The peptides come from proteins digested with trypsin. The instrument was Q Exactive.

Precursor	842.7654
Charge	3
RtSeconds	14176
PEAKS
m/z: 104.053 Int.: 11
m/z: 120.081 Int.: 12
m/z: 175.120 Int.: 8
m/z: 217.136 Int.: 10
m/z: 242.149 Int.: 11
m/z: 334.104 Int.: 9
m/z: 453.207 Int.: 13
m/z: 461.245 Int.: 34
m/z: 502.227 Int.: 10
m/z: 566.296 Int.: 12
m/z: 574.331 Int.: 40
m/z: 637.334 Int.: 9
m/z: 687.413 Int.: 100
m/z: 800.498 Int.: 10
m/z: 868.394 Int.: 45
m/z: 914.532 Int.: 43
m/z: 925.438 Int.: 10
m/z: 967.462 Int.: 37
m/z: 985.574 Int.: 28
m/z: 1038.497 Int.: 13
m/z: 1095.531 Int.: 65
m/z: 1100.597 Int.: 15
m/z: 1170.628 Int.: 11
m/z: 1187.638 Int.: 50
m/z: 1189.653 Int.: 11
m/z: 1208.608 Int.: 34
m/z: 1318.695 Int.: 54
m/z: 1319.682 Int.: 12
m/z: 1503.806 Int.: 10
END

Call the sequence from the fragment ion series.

The neutral mass of the precursor (m/z 842.7654, 3+) is 2525.274 Da.

y ions in order from the C-terminus, measured from water plus a proton (19.018):
y1 175.120: +156.102 = R
y ion 461.245: +286.125 = an open gap
y ion 574.331: +113.086 = L/I
y ion 687.413: +113.082 = L/I
y ion 800.498: +113.085 = L/I
y ion 914.532: +114.034 = N
y ion 985.574: +71.042 = A
y ion 1100.597: +115.023 = D
y ion 1187.638: +87.041 = S
y ion 1318.695: +131.057 = M
Going from the last y ion to the whole peptide (MH+): 1207.59 = an open gap

b ions: N-terminus first, starting mass one proton (1.007):
b ion 453.207: +452.200 = an open gap
b ion 566.296: +113.089 = L/I
b ion 637.334: +71.038 = A
b ion 868.394: +231.060 = a gap that may be A + C(+57.02) (this step gives no order)
b ion 967.462: +99.068 = V
b ion 1038.497: +71.035 = A
b ion 1095.531: +57.034 = G
b ion 1208.608: +113.077 = L/I

What the steps support is <gap 452.200>LA<gap 231.060>VAGLMSDANLLL<gap 286.125>R; they leave the rest open. Mass does not tell L from I, so L stands for either.

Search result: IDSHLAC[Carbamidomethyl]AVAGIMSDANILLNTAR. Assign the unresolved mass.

452.200 = IDSH (calculated 452.202)
231.060 = C[Carbamidomethyl]A (calculated 231.068)
286.125 = NTA (calculated 286.128)
Total: 2525.273 Da calculated, 2525.274 Da from the precursor.

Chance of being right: 99%
Labelled peaks: 104.053 imm. M, 175.120 y1, 242.149 internal AVA, 334.104 internal MSD, 453.207 b4, 461.245 y4, 566.296 b5, 574.331 y5, 637.334 b6, 687.413 y6, 800.498 y7, 868.394 b8, 914.532 y8, 967.462 b9, 985.574 y9, 1038.497 b10, 1095.531 b11, 1100.597 y10, 1170.628 y11-NH3, 1187.638 y11, 1208.608 b12, 1318.695 y12